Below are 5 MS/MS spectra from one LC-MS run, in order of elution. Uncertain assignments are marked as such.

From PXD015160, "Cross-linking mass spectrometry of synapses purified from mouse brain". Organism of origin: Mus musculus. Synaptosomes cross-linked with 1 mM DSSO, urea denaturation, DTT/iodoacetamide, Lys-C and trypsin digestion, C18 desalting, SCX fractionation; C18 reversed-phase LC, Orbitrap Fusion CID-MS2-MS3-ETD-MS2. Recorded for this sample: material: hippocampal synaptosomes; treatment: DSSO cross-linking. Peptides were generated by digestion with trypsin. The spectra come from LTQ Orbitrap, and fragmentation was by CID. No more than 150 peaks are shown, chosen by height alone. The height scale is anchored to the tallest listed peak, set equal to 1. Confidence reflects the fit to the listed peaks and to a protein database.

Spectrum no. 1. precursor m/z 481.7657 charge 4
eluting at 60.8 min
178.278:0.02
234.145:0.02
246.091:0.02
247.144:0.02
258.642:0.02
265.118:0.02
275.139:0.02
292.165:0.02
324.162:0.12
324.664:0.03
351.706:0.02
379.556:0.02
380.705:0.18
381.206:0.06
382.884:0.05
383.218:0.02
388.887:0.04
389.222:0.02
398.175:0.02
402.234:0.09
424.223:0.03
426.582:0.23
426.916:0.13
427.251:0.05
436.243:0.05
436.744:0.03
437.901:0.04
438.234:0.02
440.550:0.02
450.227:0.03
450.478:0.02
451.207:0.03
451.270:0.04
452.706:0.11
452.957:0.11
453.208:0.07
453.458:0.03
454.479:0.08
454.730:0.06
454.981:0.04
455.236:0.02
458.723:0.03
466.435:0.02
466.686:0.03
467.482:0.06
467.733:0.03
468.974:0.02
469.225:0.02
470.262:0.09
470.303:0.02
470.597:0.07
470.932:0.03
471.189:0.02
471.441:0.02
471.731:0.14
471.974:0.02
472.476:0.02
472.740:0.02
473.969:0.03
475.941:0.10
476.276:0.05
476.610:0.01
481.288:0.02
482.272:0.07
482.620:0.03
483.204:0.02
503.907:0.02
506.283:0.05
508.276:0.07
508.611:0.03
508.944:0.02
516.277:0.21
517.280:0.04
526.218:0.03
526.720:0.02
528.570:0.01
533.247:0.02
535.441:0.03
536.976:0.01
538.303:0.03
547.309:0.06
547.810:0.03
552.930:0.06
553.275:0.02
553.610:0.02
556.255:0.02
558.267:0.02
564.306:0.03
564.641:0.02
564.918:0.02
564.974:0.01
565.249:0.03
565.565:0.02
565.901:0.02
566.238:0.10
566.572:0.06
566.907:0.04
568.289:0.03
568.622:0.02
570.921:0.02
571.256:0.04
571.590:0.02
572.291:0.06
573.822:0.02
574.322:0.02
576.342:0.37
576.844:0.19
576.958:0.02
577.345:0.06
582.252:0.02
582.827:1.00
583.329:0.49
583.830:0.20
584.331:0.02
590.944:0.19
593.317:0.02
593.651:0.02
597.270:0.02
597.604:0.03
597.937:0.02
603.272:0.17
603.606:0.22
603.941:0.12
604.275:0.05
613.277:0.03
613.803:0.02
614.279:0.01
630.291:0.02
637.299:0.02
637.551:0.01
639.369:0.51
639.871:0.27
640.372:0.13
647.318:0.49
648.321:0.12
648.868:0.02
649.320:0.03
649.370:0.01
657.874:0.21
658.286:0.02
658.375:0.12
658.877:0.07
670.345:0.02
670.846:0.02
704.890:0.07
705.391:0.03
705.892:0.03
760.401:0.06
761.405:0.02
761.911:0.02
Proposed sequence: PIRRPISADSAIMNPASK (probable, 90%)
Fragment annotation: y2 234.145; internal MN 246.091; y5++ 258.642; y6++ 324.162; y6++ M+1 324.664; y7++ 380.705; y7++ M+1 381.206; b11+++ 388.887; b11+++ M+1 389.222; y4 402.234; b12+++ 426.582; b12+++ M+1 426.916; b12+++ M+2 427.251; b13+++ 470.262; b13+++ M+1 470.597; b13+++ M+2 470.932; b14+++ 508.276; b14+++ M+1 508.611; b14+++ M+2 508.944; y5 516.277; y5 M+1 517.280; b10-H2O++ 538.303; b10++ 547.309; b10++ M+1 547.810; b16+++ 564.306; b16+++ M+1 564.641; b16+++ M+2 564.974; b11-H2O++ 573.822; b11-H2O++ M+1 574.322; b11++ 582.827; b11++ M+1 583.329; b11++ M+2 583.830; b11++ M+3 584.331; b17+++ 593.317; b17+++ M+1 593.651; y6-NH3 630.291; b12++ 639.369; b12++ M+1 639.871; b12++ M+2 640.372; y6 647.318; y6 M+1 648.321; y6 M+2 649.320; b13++ 704.890; b13++ M+1 705.391; b13++ M+2 705.892; y7 760.401; y7 M+1 761.405

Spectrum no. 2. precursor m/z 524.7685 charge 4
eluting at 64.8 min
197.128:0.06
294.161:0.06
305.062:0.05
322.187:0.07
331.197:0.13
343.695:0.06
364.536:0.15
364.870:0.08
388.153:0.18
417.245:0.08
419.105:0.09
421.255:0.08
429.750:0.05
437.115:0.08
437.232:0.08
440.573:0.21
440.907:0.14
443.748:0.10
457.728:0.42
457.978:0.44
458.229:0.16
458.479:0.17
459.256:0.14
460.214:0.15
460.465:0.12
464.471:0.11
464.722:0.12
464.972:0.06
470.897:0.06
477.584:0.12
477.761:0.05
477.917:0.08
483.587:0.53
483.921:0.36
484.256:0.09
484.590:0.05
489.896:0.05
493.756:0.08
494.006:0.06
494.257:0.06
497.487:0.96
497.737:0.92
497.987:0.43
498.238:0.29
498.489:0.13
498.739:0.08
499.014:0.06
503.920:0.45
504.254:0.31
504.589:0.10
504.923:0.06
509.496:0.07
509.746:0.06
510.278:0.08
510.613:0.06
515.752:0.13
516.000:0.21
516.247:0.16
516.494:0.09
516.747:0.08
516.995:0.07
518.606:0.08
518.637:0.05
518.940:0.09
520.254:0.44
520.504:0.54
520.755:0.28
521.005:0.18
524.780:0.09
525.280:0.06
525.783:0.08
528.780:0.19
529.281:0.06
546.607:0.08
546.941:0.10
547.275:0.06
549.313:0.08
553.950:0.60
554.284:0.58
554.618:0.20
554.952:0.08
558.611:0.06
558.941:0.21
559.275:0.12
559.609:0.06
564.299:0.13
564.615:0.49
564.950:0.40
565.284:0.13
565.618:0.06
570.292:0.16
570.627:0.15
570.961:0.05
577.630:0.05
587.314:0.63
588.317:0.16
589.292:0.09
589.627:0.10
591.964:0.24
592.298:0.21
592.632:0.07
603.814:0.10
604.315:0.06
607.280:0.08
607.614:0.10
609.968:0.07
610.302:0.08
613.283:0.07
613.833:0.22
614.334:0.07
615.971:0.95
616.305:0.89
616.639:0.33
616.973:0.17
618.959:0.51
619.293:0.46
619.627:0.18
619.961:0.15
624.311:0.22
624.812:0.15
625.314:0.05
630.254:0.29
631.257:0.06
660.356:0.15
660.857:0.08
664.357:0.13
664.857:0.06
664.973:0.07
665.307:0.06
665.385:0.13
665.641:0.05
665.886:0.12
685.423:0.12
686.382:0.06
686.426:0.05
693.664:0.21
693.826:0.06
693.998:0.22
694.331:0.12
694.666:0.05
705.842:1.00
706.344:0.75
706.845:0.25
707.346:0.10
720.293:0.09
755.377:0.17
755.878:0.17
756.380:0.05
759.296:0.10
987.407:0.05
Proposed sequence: RIPPPFAHN[Deamidated]SEYVQQPSK (outside chance, 35%)
Fragment annotation: y5++ 294.161; y3 331.197; y6++ 343.695; y4 459.256; b12+++ 470.897; b13+++ 503.920; b13+++ M+1 504.254; b13+++ M+2 504.589; b13+++ M+3 504.923; b14+++ 546.607; b14+++ M+1 546.941; b14+++ M+2 547.275; y5-NH3 570.292; y5 587.314; y5 M+1 588.317; b15+++ 589.292; b15+++ M+1 589.627; b11++ 624.311; b11++ M+1 624.812; b11++ M+2 625.314; internal PPFAHN[Deamidated] 665.307; y6 686.382; b12++ 705.842; b12++ M+1 706.344; b12++ M+2 706.845; b12++ M+3 707.346; b13++ 755.377; b13++ M+1 755.878; b13++ M+2 756.380

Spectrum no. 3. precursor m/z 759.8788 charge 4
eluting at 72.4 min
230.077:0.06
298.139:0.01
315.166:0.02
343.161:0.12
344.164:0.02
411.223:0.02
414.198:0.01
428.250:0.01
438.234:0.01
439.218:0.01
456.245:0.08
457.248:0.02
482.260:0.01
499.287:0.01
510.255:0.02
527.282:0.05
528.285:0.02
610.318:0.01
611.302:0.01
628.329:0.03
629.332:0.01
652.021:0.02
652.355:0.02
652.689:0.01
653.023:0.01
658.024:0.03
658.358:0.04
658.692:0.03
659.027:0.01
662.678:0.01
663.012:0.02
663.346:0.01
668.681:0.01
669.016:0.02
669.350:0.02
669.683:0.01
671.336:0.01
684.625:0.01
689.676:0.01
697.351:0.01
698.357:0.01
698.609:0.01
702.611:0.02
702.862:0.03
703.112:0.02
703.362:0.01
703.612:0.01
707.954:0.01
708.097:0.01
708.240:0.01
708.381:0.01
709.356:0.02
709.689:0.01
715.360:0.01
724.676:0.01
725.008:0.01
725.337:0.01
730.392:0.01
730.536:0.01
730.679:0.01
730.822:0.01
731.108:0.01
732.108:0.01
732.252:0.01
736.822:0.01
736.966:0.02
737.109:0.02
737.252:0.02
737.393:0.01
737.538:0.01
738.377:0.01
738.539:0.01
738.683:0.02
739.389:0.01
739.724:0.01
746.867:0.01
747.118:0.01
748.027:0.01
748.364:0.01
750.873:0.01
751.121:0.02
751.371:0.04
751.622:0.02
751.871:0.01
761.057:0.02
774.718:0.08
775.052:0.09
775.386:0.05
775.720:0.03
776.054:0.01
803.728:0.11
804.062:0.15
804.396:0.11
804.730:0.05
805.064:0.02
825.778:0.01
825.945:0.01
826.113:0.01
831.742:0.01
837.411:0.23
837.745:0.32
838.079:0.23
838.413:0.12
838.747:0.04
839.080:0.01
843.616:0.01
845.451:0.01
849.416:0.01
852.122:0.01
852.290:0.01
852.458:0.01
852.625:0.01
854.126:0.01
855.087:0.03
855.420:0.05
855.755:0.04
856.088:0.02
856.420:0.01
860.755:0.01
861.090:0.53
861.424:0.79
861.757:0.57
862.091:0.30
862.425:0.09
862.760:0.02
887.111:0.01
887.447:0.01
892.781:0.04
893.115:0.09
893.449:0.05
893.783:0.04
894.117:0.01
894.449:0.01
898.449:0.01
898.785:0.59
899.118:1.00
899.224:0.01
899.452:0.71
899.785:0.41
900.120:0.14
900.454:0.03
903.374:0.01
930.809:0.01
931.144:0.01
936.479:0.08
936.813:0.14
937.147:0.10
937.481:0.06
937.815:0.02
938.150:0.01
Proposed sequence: DNIIATSPVDSN[Deamidated]HQQATLLSHTSSSQRK (outside chance, 25%); or DNIIATSPVDSNHQQATLLSHTSSSQ[Deamidated]RK (outside chance, 20%); or DNIIATSPVDSNHQQ[Deamidated]ATLLSHTSSSQRK (outside chance, 20%); or DNIIATSPVDSNHQ[Deamidated]QATLLSHTSSSQRK (outside chance, 15%)
Fragment annotation under the best match: b2 230.077; a3 315.166; b3 343.161; b3 M+1 344.164; a4 428.250; b4-H2O 438.234; b4-NH3 439.218; b4 456.245; b4 M+1 457.248; a5 499.287; b5-NH3 510.255; b5 527.282; b5 M+1 528.285; b6-H2O 610.318; b6-NH3 611.302; b6 628.329; b6 M+1 629.332; b7-H2O 697.351; b7-H2O M+1 698.357; y26++++ 702.611; y26++++ M+1 702.862; y26++++ M+2 703.112; y26++++ M+3 703.362; y13++ 708.381; b7 715.360; y21+++ 774.718; y21+++ M+1 775.052; y21+++ M+2 775.386; y21+++ M+3 775.720; y22+++ 803.728; y22+++ M+1 804.062; y22+++ M+2 804.396; y22+++ M+3 804.730; y23+++ 837.411; y23+++ M+1 837.745; y23+++ M+2 838.079; y23+++ M+3 838.413; y24+++ 861.090; y24+++ M+1 861.424; y24+++ M+2 861.757; y24+++ M+3 862.091; y25+++ 898.785; y25+++ M+1 899.118; y25+++ M+2 899.452; y25+++ M+3 899.785; y26+++ 936.479; y26+++ M+1 936.813; y26+++ M+2 937.147; y26+++ M+3 937.481

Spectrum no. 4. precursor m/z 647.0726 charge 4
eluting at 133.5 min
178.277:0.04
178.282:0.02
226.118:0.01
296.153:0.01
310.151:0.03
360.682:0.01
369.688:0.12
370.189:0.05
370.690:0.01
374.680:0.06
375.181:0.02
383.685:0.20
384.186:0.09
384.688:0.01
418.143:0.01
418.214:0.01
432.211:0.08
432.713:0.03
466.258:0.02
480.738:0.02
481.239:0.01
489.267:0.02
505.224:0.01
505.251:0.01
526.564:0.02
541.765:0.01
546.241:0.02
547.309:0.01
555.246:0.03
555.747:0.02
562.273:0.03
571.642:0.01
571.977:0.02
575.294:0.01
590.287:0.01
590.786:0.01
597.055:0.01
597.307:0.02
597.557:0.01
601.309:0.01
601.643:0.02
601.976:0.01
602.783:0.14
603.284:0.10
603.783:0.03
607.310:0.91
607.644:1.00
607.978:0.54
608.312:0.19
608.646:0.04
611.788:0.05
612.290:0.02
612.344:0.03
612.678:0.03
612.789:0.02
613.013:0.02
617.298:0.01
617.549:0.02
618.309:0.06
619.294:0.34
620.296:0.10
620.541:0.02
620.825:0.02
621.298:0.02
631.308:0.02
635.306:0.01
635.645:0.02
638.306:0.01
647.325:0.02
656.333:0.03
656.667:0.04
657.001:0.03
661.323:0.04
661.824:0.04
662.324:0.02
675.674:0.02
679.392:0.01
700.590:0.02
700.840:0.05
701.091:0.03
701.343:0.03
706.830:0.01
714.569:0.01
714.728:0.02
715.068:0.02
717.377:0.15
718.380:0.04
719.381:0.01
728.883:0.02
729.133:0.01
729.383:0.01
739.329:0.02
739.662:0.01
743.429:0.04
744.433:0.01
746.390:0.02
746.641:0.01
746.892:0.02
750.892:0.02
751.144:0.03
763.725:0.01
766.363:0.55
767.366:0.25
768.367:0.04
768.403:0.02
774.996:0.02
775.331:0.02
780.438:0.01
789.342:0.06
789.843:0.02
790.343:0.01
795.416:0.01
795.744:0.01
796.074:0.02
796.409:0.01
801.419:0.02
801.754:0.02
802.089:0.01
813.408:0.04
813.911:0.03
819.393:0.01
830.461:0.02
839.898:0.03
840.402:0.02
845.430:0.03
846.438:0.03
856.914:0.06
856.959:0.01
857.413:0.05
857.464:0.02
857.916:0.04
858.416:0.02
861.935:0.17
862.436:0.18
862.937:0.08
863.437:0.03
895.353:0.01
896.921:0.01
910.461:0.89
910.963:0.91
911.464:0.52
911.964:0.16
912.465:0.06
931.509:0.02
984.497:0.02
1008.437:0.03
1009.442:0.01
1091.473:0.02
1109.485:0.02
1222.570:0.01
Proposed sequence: RGSGFGGFPPPFLLDSC[Carbamidomethyl]PSPAH[Oxidation]IR (outside chance, 15%); or RGSGFGGFPPPFLLDSC[Carbamidomethyl]P[Oxidation]SPAHIR (outside chance, 10%); or RGSGFGGFPPPFLLDSC[Carbamidomethyl]PSP[Oxidation]AHIR (outside chance, 10%)
Fragment annotation under the best match: b7++ 310.151; b8-H2O++ 374.680; b8-H2O++ M+1 375.181; b8++ 383.685; b8++ M+1 384.186; b8++ M+2 384.688; b9++ 432.211; b9++ M+1 432.713; b10++ 480.738; b10++ M+1 481.239; internal FLLD 489.267; b5 505.251; b6 562.273; y16+++ 607.310; y16+++ M+1 607.644; y16+++ M+2 607.978; y16+++ M+3 608.312; b7 619.294; b7 M+1 620.296; b7 M+2 621.298; y17+++ 656.333; y17+++ M+1 656.667; y17+++ M+2 657.001; b8 766.363; b8 M+1 767.366; b8 M+2 768.367; y14++ 813.408; y14++ M+1 813.911; y15++ 861.935; y15++ M+1 862.436; y15++ M+2 862.937; y15++ M+3 863.437; b17++ 896.921; y16++ 910.461; y16++ M+1 910.963; y16++ M+2 911.464; y16++ M+3 911.964

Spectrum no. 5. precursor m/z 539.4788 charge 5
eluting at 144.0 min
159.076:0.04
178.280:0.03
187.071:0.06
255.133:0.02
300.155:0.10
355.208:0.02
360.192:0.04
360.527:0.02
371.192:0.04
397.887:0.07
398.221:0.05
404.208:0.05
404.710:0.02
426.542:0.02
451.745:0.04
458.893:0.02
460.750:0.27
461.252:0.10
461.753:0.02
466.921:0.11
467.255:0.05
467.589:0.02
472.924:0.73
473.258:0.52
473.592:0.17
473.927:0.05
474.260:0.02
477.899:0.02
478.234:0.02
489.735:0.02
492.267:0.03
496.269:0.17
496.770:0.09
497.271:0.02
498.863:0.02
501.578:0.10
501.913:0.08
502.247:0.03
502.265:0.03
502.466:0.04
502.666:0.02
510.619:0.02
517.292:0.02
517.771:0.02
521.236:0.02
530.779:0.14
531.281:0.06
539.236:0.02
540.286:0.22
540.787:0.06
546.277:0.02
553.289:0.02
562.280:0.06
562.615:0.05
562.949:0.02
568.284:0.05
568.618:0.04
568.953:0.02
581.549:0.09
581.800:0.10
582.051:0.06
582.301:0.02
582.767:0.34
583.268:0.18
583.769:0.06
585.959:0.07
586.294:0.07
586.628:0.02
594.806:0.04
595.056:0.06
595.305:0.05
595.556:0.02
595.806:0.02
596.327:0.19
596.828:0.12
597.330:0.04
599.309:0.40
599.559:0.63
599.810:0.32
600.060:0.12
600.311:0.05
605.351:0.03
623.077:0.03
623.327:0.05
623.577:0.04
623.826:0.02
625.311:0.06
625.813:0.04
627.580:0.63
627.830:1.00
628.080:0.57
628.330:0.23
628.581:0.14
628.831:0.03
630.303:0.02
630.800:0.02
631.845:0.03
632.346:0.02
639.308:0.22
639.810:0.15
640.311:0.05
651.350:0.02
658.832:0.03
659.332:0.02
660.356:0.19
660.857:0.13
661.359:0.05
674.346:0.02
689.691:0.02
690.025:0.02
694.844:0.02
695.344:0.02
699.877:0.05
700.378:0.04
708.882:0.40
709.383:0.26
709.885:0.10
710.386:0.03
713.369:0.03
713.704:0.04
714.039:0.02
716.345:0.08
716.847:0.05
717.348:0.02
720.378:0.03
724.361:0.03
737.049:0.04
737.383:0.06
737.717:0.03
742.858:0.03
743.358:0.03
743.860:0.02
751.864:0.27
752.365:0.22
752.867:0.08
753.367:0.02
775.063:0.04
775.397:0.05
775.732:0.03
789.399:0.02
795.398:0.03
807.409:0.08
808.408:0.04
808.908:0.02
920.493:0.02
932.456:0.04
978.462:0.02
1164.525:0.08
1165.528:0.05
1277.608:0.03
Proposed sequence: DALANAAGHLDDLPGALSALSDLHAHK (secure, 99%)
Fragment annotation: a2 159.076; b2 187.071; b3 300.155; y3 355.208; y10+++ 360.192; y10+++ M+1 360.527; b4 371.192; y11+++ 397.887; y11+++ M+1 398.221; y7++ 404.208; y7++ M+1 404.710; y8-H2O++ 451.745; y8++ 460.750; y8++ M+1 461.252; y8++ M+2 461.753; y14+++ 472.924; y14+++ M+1 473.258; y14+++ M+2 473.592; y14+++ M+3 473.927; y4-H2O 474.260; y4 492.267; y9++ 496.269; y9++ M+1 496.770; internal PGALSA 497.271; y25^5 502.265; y25^5 M+1 502.466; y25^5 M+2 502.666; y15+++ 510.619; y10-H2O++ 530.779; y10-H2O++ M+1 531.281; b12++ 582.767; b12++ M+1 583.268; b12++ M+2 583.769; y11++ 596.327; y11++ M+1 596.828; y11++ M+2 597.330; y5 605.351; y12-NH3++ 623.327; y12-NH3++ M+1 623.826; b13-H2O++ 630.303; b13-H2O++ M+1 630.800; y12++ 631.845; y12++ M+1 632.346; b13++ 639.308; b13++ M+1 639.810; b13++ M+2 640.311; y13-H2O++ 651.350; y13++ 660.356; y13++ M+1 660.857; y13++ M+2 661.359; y20+++ 689.691; y20+++ M+1 690.025; y14-H2O++ 699.877; y14-H2O++ M+1 700.378; y14++ 708.882; y14++ M+1 709.383; y14++ M+2 709.885; y14++ M+3 710.386; y21+++ 713.369; y21+++ M+1 713.704; y21+++ M+2 714.039; b15++ 716.345; b15++ M+1 716.847; b15++ M+2 717.348; y6 720.378; y22+++ 737.049; y22+++ M+1 737.383; y22+++ M+2 737.717; b16-H2O++ 742.858; b16-NH3++ 743.358; b16-NH3++ M+1 743.860; b16++ 751.864; b16++ M+1 752.365; b16++ M+2 752.867; b16++ M+3 753.367; y23+++ 775.063; y23+++ M+1 775.397; y23+++ M+2 775.732; y7-H2O 789.399; y7 807.409; y7 M+1 808.408; y8 920.493; b12 1164.525; b12 M+1 1165.528; b13 1277.608